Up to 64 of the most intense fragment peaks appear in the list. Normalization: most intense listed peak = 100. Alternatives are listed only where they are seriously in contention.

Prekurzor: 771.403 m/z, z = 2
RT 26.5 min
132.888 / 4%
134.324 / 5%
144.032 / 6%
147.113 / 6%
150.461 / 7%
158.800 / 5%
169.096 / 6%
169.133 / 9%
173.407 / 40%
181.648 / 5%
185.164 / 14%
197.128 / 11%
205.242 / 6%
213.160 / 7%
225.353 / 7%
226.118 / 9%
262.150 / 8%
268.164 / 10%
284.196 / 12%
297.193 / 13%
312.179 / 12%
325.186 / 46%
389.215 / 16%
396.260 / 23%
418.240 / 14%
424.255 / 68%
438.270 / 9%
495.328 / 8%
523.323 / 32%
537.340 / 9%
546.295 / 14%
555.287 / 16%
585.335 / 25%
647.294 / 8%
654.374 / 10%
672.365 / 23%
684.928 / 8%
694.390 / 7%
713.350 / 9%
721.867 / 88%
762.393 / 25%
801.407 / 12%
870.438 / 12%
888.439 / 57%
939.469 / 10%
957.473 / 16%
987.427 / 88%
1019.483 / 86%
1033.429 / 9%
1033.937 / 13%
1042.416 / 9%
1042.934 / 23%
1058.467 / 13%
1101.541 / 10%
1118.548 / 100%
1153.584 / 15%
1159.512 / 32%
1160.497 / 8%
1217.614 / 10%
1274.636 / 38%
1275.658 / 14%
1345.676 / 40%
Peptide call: VPAGVVMSESPVNQK, 99%
Molecular formula: C66H112N18O22S
Calculated mass: 1540.7919 Da
Explained intensity: 64%
Bond coverage: 12 of 14
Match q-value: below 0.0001
From protein: non-specific serine/threonine protein kinase (spk1, A0A0D8FWM5)
Species: Ferrimicrobium acidiphilum
Observed mass: 1540.791 Da
Marked peaks:
132.888 / 4% [none]
134.324 / 5% [none]
144.032 / 6% [none]
147.113 / 6% [y1+]
150.461 / 7% [none]
158.800 / 5% [none]
169.096 / 6% [int(PA)]
169.133 / 9% [a2+]
173.407 / 40% [none]
181.648 / 5% [none]
185.164 / 14% [none]
197.128 / 11% [b2+]
205.242 / 6% [none]
213.160 / 7% [none]
225.353 / 7% [none]
226.118 / 9% [int(PAG)]
262.150 / 8% [none]
268.164 / 10% [b3+]
284.196 / 12% [none]
297.193 / 13% [a4+]
312.179 / 12% [none]
325.186 / 46% [b4+]
389.215 / 16% [y3+]
396.260 / 23% [a5+]
418.240 / 14% [none]
424.255 / 68% [b5+]
438.270 / 9% [none]
495.328 / 8% [a6+]
523.323 / 32% [b6+]
537.340 / 9% [none]
546.295 / 14% [none]
555.287 / 16% [none]
585.335 / 25% [y5+]
647.294 / 8% [none]
654.374 / 10% [none]
672.365 / 23% [y6+]
684.928 / 8% [none]
694.390 / 7% [none]
713.350 / 9% [y14-NH3++]
721.867 / 88% [y14++]
762.393 / 25% [p-H2O++]
801.407 / 12% [y7+]
870.438 / 12% [b9+]
888.439 / 57% [y8+]
939.469 / 10% [none]
957.473 / 16% [b10+]
987.427 / 88% [none]
1019.483 / 86% [y9+]
1033.429 / 9% [none]
1033.937 / 13% [none]
1042.416 / 9% [none]
1042.934 / 23% [none]
1058.467 / 13% [none]
1101.541 / 10% [none]
1118.548 / 100% [y10+]
1153.584 / 15% [b12+]
1159.512 / 32% [none]
1160.497 / 8% [none]
1217.614 / 10% [y11+]
1274.636 / 38% [y12+]
1275.658 / 14% [none]
1345.676 / 40% [y13+]

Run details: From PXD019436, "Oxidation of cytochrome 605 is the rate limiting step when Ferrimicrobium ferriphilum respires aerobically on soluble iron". The sample comes from Ferrimicrobium acidiphilum DSM 19497. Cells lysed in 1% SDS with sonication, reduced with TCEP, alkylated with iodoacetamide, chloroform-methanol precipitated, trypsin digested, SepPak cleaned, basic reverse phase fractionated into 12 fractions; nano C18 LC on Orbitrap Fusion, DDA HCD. Digestion: trypsin. Which instrument and fragmentation? Orbitrap Fusion and HCD.